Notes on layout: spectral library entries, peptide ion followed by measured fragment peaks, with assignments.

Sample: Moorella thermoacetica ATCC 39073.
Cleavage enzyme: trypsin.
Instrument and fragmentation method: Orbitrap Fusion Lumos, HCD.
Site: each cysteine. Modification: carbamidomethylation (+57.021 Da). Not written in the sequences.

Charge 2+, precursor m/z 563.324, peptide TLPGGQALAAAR
110.072[0.03]
127.087[0.02] [internal-PG-CO]
129.103[0.04]
130.087[0.02]
136.076[0.03]
145.097[0.02]
147.113[0.04]
155.082[0.07] [internal-PG]
157.134[0.03]
173.129[0.16]
175.119[0.06] [y1]
178.240[0.04]
187.144[0.30] [a2]
199.181[0.03]
201.124[0.06]
212.103[0.04] [internal-PGG]
215.139[0.06] [b2]
229.131[0.03] [y2-NH3]
246.155[0.02] [y2]
266.160[0.02]
270.182[0.02]
284.170[0.05]
294.182[0.02] [b3-H2O]
295.141[0.02]
302.172[0.02]
312.164[0.02]
317.194[0.04] [y3]
340.162[0.09] [internal-PGGQ]
383.242[0.02]
388.231[0.10] [y4]
394.170[0.03]
410.706[0.03]
411.200[0.06] [internal-PGGQA]
425.717[0.02]
431.718[0.04]
440.225[0.05]
440.724[0.17]
447.250[0.02]
447.745[0.04] [y10-NH3²⁺]
456.257[1.00] [y10²⁺]
462.692[0.02]
496.286[0.02]
501.315[0.13] [y5]
514.286[0.03]
524.288[0.03]
553.755[0.06]
572.353[0.18] [y6]
595.320[0.02]
654.341[0.03]
667.341[0.02]
668.347[0.02]
681.258[0.02]
700.412[0.05] [y7]
725.373[0.02]
752.287[0.03]
757.432[0.15] [y8]
797.428[0.03] [y9-NH3]
814.454[0.39] [y9]
823.323[0.03]
826.425[0.04]
897.459[0.04]
911.507[0.48] [y10]
924.373[0.04]
940.431[0.02]
Confidence in the match: 99%

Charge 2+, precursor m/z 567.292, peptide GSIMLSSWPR
110.072[0.09]
120.081[0.05]
129.102[0.12]
130.086[0.04]
136.076[0.12]
147.113[0.03]
147.629[0.04]
157.097[0.04]
157.134[0.03]
159.092[0.03] [imm(W)]
169.134[0.05]
173.129[0.04] [internal-SI-CO]
175.119[0.11] [y1]
178.239[0.03]
178.259[0.03]
183.150[0.03]
185.165[0.05]
187.144[0.11]
197.128[0.03]
201.124[0.04] [internal-SI]
212.140[0.05]
213.124[0.03]
215.139[0.09]
217.137[0.18] [internal-IM-CO]
230.150[0.03] [a3]
240.135[0.54] [b3-H2O]
245.132[0.09] [internal-IM]
249.107[0.04]
255.145[0.12] [y2-NH3]
258.145[0.23] [b3]
272.172[0.17] [y2]
274.120[0.03] [internal-SW]
302.114[0.04]
313.189[0.06]
325.224[0.04]
326.209[0.04]
341.147[0.04]
353.218[0.07]
361.194[0.04]
371.175[0.05] [b4-H2O]
371.229[0.04]
389.186[0.08] [b4]
421.147[0.03]
454.230[0.04]
458.254[0.08] [y3]
484.262[0.03] [b5-H2O]
529.289[0.31]
543.761[0.03]
545.285[0.19] [y4]
587.276[0.06]
606.783[0.03]
615.787[0.14]
632.316[1.00] [y5]
656.320[0.05]
665.318[0.06]
666.352[0.10]
720.319[0.04]
727.387[0.04] [y6-H2O]
745.400[0.89] [y6]
767.399[0.07]
858.430[0.03] [y7-H2O]
876.441[0.83] [y7]
914.461[0.06]
989.525[0.04] [y8]
Confidence in the match: 99%